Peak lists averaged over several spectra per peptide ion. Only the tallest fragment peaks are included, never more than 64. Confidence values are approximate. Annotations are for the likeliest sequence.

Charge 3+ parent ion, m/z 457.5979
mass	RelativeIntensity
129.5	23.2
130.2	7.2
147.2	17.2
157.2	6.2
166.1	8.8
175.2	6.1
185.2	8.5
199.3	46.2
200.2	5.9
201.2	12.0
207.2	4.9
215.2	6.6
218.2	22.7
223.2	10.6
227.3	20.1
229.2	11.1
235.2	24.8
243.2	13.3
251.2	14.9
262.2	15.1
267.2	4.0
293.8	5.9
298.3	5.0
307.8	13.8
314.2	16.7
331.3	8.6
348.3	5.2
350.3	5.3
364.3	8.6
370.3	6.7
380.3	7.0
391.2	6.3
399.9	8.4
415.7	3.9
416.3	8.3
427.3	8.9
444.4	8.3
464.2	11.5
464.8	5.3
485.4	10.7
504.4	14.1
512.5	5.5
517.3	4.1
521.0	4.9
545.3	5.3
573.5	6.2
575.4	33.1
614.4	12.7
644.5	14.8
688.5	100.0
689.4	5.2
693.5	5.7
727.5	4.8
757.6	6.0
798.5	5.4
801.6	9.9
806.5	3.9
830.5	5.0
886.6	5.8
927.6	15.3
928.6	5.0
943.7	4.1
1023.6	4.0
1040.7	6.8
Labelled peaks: 147.2 y1+, 218.2 y2+, 331.3 y3+, 444.4 y4+, 573.5 y5+, 644.5 y6+, 757.6 y7+, 886.6 y8+, 1023.6 y9+, 235.2 b2+, 348.3 b3+, 485.4 b4+, 614.4 b5+, 307.8 b5++, 727.5 b6+, 364.3 b6++, 798.5 b7+, 399.9 b7++, 927.6 b8+, 464.2 b8++, 1040.7 b9+, 521.0 b9++, 130.2 y1-NH3+, 201.2 y2-NH3+, 427.3 y4-NH3+, 370.3 y7-H2O++, 207.2 a2+, 243.2 b4++ or b6+++, 928.6 b8+ 13C
Potential peptides:
* PHLHELAELIAK, 0.99
Elemental formula: C63H103N17O17
Bond coverage: 10 of 11
Order not shown by the fragments: P1-H2

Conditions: Biological source: Zea mays. How were the ions fragmented? By HCD. Low-resolution MS/MS; allow 0.5 m/z on fragment masses.